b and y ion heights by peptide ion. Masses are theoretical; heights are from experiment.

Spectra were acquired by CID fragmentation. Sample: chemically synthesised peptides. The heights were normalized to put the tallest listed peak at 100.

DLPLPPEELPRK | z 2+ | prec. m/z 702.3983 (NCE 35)
229.118; 3 <b2+>
326.171; 17 <b3+>
386.222; 5 <y6++>
400.267; 3 <y3+>
434.748; 3 <y7++>
439.255; 9 <b4+>
483.274; 94 <y8++>
513.351; 6 <y4+>
536.308; 2 <b5+>
539.816; 44 <y9++>
588.343; 100 <y10++>
629.346; 4 <b11++>
633.361; 6 <b6+>
642.393; 3 <y5+>
644.885; 77 <y11++>
771.436; 2 <y6+>
868.489; 9 <y7+>
891.446; 4 <b8+>
965.541; 91 <y8+>
1004.530; 3 <b9+>
1078.625; 7 <y9+>
1175.678; 6 <y10+>
1257.684; 3 <b11+>

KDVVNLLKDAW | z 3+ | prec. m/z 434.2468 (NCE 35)
205.097; 28 <y1+>
221.637; 4 <b4++>
244.129; 3 <b2+>
276.134; 3 <y2+>
278.658; 10 <b5++>
316.674; 31 <y5++>
335.200; 40 <b6++>
343.198; 10 <b3+>
373.216; 15 <y6++>
391.161; 3 <y3+>
391.742; 44 <b7++>
442.266; 16 <b4+>
455.790; 2 <b8++>
479.771; 2 <y8++>
513.303; 6 <b9++>
519.256; 98 <y4+>
548.822; 100 <b10++>
556.309; 72 <b5+>
586.819; 9 <y10++>
632.340; 94 <y5+>
669.393; 55 <b6+>
745.424; 12 <y6+>
782.477; 5 <b7+>

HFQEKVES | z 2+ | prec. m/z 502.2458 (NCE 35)
231.632; 2 <y4++>
235.092; 4 <y2+>
285.135; 41 <b2+>
334.161; 6 <y3+>
335.669; 4 <b5++>
385.203; 21 <b6++>
413.193; 10 <b3+>
433.716; 2 <y7++>
449.725; 100 <b7++>
462.256; 8 <y4+>
542.236; 25 <b4+>
591.298; 10 <y5+>
670.331; 23 <b5+>
719.357; 40 <y6+>
769.399; 27 <b6+>
866.425; 28 <y7+>
898.442; 1 <b7+>

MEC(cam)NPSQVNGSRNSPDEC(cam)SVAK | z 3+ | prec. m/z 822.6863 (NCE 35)
261.090; 3 <b2+>
404.250; 1 <y4+>
421.121; 7 <b3+>
453.205; 1 <y8++>
535.164; 9 <b4+>
564.281; 1 <y5+>
632.217; 4 <b5+>
675.309; 4 <y12++>
680.790; 2 <b12++>
693.324; 5 <y6+>
703.820; 7 <y13++>
719.249; 2 <b6+>
737.812; 3 <b13++>
760.842; 24 <y14++>
781.328; 6 <b14++>
808.351; 3 <y7+>
810.376; 32 <y15++>
829.854; 2 <b15++>
847.307; 2 <b7+>
874.405; 8 <y16++>
887.368; 2 <b16++>
905.403; 8 <y8+>
917.921; 11 <y17++>
946.376; 5 <b8+>
951.889; 1 <b17++>
966.447; 100 <y18++>
992.435; 2 <y9+>
1023.469; 37 <y19++>
1060.419; 2 <b9+>
1103.484; 49 <y20++>
1106.478; 2 <y10+>
1160.473; 2 <b21++>
1168.005; 6 <y21++>

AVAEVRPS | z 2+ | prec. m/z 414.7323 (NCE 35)
171.113; 31 <b2+>
203.103; 13 <y2+>
242.150; 8 <b3+>
313.685; 1 <b6++>
329.680; 21 <y6++>
359.204; 12 <y3+>
362.211; 1 <b7++>
371.193; 15 <b4+>
379.214; 3 <y7++>
458.272; 22 <y4+>
470.261; 7 <b5+>
587.315; 17 <y5+>
626.362; 18 <b6+>
658.352; 100 <y6+>

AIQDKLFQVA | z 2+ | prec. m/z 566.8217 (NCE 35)
185.128; 3 <b2+>
189.123; 7 <y2+>
313.187; 5 <b3+>
317.182; 7 <y3+>
428.214; 4 <b4+>
464.250; 12 <y4+>
472.764; 21 <b8++>
474.761; 28 <y8++>
522.298; 100 <b9++>
531.303; 2 <y9++>
556.309; 14 <b5+>
577.334; 2 <y5+>
669.393; 12 <b6+>
705.429; 3 <y6+>
816.461; 18 <b7+>
820.456; 8 <y7+>
944.520; 31 <b8+>
948.515; 9 <y8+>

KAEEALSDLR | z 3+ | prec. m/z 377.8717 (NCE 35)
175.119; 4 <y1+>
200.139; 2 <b2+>
245.635; 37 <y4++>
265.134; 9 <b5++>
288.203; 13 <y2+>
302.177; 24 <y5++>
321.676; 59 <b6++>
329.182; 11 <b3+>
337.695; 7 <y6++>
365.193; 20 <b7++>
403.230; 22 <y3+>
422.706; 4 <b8++>
458.225; 15 <b4+>
479.248; 4 <b9++>
490.262; 100 <y4+>
502.256; 4 <y9++>
529.262; 78 <b5+>
603.346; 7 <y5+>
642.346; 22 <b6+>

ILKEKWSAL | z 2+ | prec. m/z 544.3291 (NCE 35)
203.139; 3 <y2+>
227.175; 13 <b2+>
242.660; 3 <b4++>
290.171; 2 <y3+>
355.270; 3 <b3+>
399.747; 3 <b6++>
431.245; 100 <y7++>
443.263; 3 <b7++>
476.250; 7 <y4+>
478.782; 30 <b8++>
484.313; 12 <b4+>
487.787; 55 <y8++>
604.345; 13 <y5+>
612.408; 6 <b5+>
733.388; 40 <y6+>
798.487; 6 <b6+>
861.483; 61 <y7+>
885.519; 6 <b7+>
956.556; 5 <b8+>
974.567; 6 <y8+>

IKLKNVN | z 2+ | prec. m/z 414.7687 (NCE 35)
133.061; 5 <y1+>
242.186; 26 <b2+>
294.179; 2 <y5++>
346.172; 3 <y3+>
348.742; 6 <b6++>
355.270; 5 <b3+>
358.227; 33 <y6++>
474.267; 13 <y4+>
483.365; 4 <b4+>
587.351; 100 <y5+>
597.408; 1 <b5+>
696.477; 16 <b6+>
715.446; 4 <y6+>

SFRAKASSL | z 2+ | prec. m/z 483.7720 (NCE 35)
219.134; 50 <y2+>
235.108; 6 <b2+>
306.166; 9 <y3+>
331.193; 19 <b6++>
366.722; 12 <y7++>
374.709; 59 <b7++>
377.203; 6 <y4+>
391.209; 56 <b3+>
418.225; 91 <b8++>
440.256; 9 <y8++>
462.246; 16 <b4+>
505.298; 9 <y5+>
576.335; 22 <y6+>
590.341; 100 <b5+>
661.378; 78 <b6+>
732.436; 12 <y7+>
748.410; 38 <b7+>
835.442; 3 <b8+>

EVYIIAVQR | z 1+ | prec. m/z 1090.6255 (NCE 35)
392.182; 31 <b3+>
402.246; 7 <y3+>
473.283; 14 <y4+>
505.266; 33 <b4+>
586.367; 11 <y5+>
618.350; 20 <b5+>
689.387; 48 <b6+>
699.451; 11 <y6+>
788.455; 17 <b7+>
862.515; 10 <y7+>
916.514; 2 <b8+>
961.583; 100 <y8+>